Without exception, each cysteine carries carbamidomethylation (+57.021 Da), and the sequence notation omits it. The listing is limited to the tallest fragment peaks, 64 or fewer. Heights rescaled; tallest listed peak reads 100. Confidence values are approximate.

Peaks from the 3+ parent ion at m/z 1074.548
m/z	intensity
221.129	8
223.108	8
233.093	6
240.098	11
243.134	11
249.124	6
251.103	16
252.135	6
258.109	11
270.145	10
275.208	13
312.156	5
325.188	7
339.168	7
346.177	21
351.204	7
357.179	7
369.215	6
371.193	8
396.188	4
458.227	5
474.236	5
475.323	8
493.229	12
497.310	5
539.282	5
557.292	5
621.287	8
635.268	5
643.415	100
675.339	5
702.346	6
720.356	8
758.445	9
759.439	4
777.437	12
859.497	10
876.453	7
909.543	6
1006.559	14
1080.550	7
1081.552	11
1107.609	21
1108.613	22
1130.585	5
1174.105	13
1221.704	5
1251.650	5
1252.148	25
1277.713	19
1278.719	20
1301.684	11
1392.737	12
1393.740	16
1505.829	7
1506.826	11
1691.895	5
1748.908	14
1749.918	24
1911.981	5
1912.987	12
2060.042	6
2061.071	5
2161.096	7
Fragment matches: 275.208 (y2+ +KK); 475.323 (y4+ +TV); 643.415 (y6+ +PA); 758.445 (y7+ +D); 859.497 (y8+ +T); 1006.559 (y9+ +F); 1107.609 (y10+ +T); 1277.713 (y12+ +GL); 1392.737 (y13+ +D); 1505.829 (y14+ +L); 1691.895 (y16+ +GE); 1748.908 (y17+ +G); 1911.981 (y18+ +Y); 1080.550 (y20++ +TF); 1251.650 (y24++); 251.103 (b2+ +YS); 493.229 (b4+ +IE); 621.287 (b5+ +Q); 720.356 (b6+ +V); 876.453 (b8+ +GV); 233.093 (b2-H2O+); 346.177 (b3-H2O+); 702.346 (b6-H2O+); 223.108 (a2+); 221.129 (internal TF-CO); 240.098 (internal EQ-H2O); 243.134 (internal IE); 249.124 (internal TF); 252.135 (internal PAT-H2O); 258.109 (internal EQ); 270.145 (internal PAT); 339.168 (internal EQV-H2O); 357.179 (internal EQV); 369.215 (internal PATV); 371.193 (internal IEQ); 458.227 (internal SIEQ); 497.310 (internal PATVK); 1108.613 (y10+ isotope); 1278.719 (y12+ isotope); 1393.740 (y13+ isotope); 1506.826 (y14+ isotope); 1749.918 (y17+ isotope); 1912.987 (y18+ isotope)
Candidate: YSIEQVGVSVTFYGGELDGLTFTDPATVKK, 0.99
Mods: none
Bond coverage: 19 of 29
Protein: Photosystem II CP47 reaction center protein (psbB, P37255)
Residues: 390-419
Organism: Chlamydomonas reinhardtii

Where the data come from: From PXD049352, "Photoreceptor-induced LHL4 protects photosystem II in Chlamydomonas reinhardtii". Sampled organism(s): Chlamydomonas reinhardtii. Proteins were digested with trypsin. What were the spectra measured on? Orbitrap Exploris 480.